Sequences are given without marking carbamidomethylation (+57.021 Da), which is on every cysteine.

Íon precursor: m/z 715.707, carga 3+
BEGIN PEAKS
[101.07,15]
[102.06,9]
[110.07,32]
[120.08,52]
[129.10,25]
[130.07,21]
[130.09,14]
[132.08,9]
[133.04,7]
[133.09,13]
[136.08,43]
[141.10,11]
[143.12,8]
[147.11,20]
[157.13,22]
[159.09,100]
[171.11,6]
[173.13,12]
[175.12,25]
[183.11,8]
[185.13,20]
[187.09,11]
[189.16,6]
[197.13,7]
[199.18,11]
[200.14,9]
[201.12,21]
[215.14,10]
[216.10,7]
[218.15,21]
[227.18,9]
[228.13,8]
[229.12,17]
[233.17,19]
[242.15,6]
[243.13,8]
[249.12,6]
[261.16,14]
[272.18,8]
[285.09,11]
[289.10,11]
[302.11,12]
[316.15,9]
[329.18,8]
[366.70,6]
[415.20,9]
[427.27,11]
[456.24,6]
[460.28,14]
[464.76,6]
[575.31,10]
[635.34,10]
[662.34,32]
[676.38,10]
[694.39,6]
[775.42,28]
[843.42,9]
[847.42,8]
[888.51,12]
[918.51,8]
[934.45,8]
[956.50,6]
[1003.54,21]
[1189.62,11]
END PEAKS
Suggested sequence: LAK[GG]QCQLWDLLSDLEAK
Certainty: very high
Modified residues: a diglycine remnant of ubiquitin on K3; Bonds covered: 12 of 16; Protein's organism: Homo sapiens
Marked peaks:
mz,ion
147.11,y1
218.15,y2
460.28,y4
575.31,y5
662.34,y6
775.42,y7
888.51,y8
1003.54,y9
1189.62,y10
185.13,b2
427.27,b3
843.42,b6
956.50,b7
129.10,y1-18
130.09,y1-17
200.14,y2-18
201.12,y2-17
329.18,y3-18
157.13,a2
199.18,internal-LL-28
215.14,internal-LE-28
227.18,internal-LL
242.15,internal-QL
243.13,internal-LE
289.10,internal-QC
302.11,internal-WD
415.20,internal-LWD
101.07,Q immonium
102.06,E immonium
133.04,C(cam) immonium
159.09,W immonium
Likely co-fragmented peptide: LDSQNAQGYEWIFIAWSPDHSHVR/4 at m/z 714.84, with y1 175.12, b2 229.12, b3 316.15, y5 635.34, y7 847.42, y8 934.45

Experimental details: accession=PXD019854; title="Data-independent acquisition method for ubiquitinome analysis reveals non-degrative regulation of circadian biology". The sample was prepared from Homo sapiens. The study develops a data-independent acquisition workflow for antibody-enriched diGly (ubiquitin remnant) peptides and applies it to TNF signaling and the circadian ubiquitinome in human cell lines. Proteolysis was carried out with trypsin. Note that the data were acquired on Q Exactive with HCD fragmentation.